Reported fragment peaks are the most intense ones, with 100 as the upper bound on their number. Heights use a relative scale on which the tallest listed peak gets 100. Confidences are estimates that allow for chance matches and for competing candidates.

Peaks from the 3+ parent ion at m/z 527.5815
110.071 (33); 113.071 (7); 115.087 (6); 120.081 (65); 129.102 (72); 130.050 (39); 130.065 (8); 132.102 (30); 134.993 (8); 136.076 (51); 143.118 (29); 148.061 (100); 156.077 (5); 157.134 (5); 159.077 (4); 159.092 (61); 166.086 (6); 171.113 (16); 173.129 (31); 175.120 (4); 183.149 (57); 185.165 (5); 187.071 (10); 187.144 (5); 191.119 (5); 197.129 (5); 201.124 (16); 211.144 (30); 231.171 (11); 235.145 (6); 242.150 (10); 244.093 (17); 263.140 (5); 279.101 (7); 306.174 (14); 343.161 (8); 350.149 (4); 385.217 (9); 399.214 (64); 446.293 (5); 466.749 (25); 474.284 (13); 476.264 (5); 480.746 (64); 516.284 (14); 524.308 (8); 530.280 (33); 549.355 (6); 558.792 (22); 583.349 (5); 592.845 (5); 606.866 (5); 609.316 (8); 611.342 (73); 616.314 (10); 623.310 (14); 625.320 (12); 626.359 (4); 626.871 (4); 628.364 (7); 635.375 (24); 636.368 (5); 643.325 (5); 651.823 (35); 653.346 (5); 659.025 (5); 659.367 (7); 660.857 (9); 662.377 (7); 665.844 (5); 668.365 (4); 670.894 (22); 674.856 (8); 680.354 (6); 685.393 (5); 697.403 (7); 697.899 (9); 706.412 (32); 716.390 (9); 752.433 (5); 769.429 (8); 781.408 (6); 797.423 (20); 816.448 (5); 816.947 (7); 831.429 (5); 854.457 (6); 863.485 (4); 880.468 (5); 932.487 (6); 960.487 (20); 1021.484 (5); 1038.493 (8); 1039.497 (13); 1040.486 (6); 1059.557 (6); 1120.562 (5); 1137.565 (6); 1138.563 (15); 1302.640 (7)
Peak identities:
110.071 → immonium H
120.081 → immonium F
130.050 → y1-H2O
136.076 → immonium Y
148.061 → y1
159.077 → internal GE-CO
159.092 → immonium W
187.071 → internal GE
235.145 → internal YV-CO
244.093 → internal GEG
263.140 → internal YV
279.101 → y2
306.174 → b5 2+
343.161 → internal VGEG
350.149 → internal WY
399.214 → b6 2+
474.284 → b4
480.746 → b7 2+
530.280 → b8 2+
558.792 → b9 2+
583.349 → a5
611.342 → b5
623.310 → b10 2+
651.823 → b11 2+
769.429 → a6
797.423 → b6
932.487 → a7
960.487 → b7
1059.557 → b8
1302.640 → b11
Call: RAFVHWYVGEGME (99%)
Molecular formula: C73H101N19O19S
Theoretical neutral mass: 1579.7242 Da
Error: -1.0 ppm
Intensity explained: 51%
Order not fixed by the main ion series: R1-V4

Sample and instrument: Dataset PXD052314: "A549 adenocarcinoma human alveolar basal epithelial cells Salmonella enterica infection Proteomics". The study's record names Escherichia coli and Homo sapiens. Conditions of this sample: strain: A549; material: cells. Prep note: protease digestion skipped. Note that the data were acquired on Orbitrap Exploris 480 with HCD fragmentation.